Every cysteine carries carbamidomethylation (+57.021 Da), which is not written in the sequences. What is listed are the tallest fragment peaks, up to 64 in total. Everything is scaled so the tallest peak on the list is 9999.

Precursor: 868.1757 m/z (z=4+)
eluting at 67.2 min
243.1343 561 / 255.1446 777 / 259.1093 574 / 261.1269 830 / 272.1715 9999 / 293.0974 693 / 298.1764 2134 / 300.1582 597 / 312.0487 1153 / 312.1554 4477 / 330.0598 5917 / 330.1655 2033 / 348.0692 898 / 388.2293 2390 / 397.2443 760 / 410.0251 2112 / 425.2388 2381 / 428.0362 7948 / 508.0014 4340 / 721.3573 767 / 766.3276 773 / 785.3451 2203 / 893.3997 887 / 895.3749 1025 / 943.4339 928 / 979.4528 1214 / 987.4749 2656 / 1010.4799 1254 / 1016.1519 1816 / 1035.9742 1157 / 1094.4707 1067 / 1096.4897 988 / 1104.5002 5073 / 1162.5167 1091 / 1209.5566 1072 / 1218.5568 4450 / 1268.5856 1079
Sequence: VNPLSPVDLVIDHSVTVDRFGDDEAFEDNVR
Reliability: 0.90
Calculated mass: 3468.6797 Da | Precursor error: -1.7 ppm | Matched intensity: 38% | Measured neutral mass: 3468.674 Da
Assignments:
y19^2 1104.5002
internal PVD 312.1554
y21^2 1218.5568
y3 388.2293
internal PVDL 425.2388
y13^2 785.3451
internal PLS 298.1764
y27^3 1016.1519
y8 979.4528
y18^2 1035.9742
y21-H2O^2 1209.5566
y9 1094.4707
internal LSPV 397.2443

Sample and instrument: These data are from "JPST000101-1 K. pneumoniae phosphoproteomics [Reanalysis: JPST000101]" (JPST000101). The analysed material came from Klebsiella pneumoniae. Recorded for this sample: extract: phosphopeptide enrichment. Protease used: trypsin. What were the spectra measured on? TripleTOF 5600.